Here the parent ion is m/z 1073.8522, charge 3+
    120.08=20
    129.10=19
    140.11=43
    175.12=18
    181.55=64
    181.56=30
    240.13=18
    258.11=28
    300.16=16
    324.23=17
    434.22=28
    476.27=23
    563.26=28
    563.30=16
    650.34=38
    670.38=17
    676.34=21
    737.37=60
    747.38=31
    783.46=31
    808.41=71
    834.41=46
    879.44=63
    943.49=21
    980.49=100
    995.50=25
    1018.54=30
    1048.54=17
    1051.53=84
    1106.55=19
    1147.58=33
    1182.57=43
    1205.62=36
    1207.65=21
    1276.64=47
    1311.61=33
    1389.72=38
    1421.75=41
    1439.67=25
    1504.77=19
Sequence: DIKEK(prop)LC(cam)YVALDFEQEMATAASSSSLEK
Match confidence: toss-up, 55%
Other candidates: DIK(prop)EKLC(cam)YVALDFEQEMATAASSSSLEK - long shot, 35%
The peaks do not settle the modification site.
Precursor neutral mass: 3218.535 Da
Peak labels (top candidate): y4 476.27, y5 563.30, y6 650.34, y7 737.37, y8 808.41, y9 879.44, y10 980.49, y11 1051.53, y12 1182.57, y13 1311.61, y14 1439.67, b5 670.38, b6 783.46, b7 943.49, b8 1106.55, b9 1205.62, b12 1504.77, y1-H2O 129.10, int EQ 258.11, int ALD 300.16, Imm-F 120.08

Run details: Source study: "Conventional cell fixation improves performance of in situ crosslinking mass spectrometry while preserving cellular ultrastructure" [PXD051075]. The study's record names Escherichia coli and Homo sapiens. The peptides come from proteins digested with trypsin. Instrument: Orbitrap Eclipse (fragmentation by HCD).